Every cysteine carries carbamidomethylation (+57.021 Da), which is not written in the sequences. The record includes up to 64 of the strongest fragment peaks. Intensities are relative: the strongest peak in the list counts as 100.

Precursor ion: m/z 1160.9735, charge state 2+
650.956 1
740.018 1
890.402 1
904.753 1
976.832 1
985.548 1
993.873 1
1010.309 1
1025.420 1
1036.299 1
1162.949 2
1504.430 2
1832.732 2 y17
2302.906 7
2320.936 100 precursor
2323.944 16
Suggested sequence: WSSQQGSNANCPDGDGNWANR 60% or another sequence or form 40%
Measured neutral mass: 2319.932 Da

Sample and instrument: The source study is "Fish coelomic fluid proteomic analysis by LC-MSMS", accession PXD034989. The digest was prepared with trypsin. Instrument | timsTOF Pro.